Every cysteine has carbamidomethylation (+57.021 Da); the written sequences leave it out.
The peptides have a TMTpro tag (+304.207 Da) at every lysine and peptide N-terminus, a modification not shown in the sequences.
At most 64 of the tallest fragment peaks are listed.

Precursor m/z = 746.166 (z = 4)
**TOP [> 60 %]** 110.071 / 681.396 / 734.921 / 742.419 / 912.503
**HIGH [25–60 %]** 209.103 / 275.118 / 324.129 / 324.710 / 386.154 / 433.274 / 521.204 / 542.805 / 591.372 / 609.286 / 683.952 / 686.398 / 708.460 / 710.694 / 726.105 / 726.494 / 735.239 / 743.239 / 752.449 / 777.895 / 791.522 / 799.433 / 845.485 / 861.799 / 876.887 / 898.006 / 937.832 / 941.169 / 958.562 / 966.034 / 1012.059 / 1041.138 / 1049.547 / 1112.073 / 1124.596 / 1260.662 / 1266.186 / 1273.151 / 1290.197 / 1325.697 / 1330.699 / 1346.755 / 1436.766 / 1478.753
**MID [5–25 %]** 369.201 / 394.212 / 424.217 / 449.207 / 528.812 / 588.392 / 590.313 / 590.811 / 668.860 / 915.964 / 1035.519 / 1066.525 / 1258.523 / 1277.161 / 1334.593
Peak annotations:
y5++: 591.37
y8++ +HAN: 752.45
y10++ +AD: 845.49
y12++ +LL: 958.56
b1+ +Q: 433.27
b3+ +FT: 681.40
b6+ +PCQ: 1066.53
b10+: 1478.75
b17++: 1266.19
imm. H: 110.07
Candidate: QFTPCQLLADHANSPNKK
Conf.: 90%
Lower-ranked matches: n/a
Modified residues: only the fixed ones
Intensity explained: 20%
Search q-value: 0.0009
Taxon: Homo sapiens
Measured neutral mass: 2980.635 Da
Stretches of unproven order: F2-T3, P4-Q6, A9-D10, H11-N13, S14-K17

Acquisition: Sample from Homo sapiens. Conditions of this sample: run type: fraction series; material: spinal cord tissue; extract: high-pH reversed-phase peptide fraction; fraction: 25. Digestion enzyme: trypsin. For these measurements the instrument was Orbitrap Astral and fragmentation was done by HCD.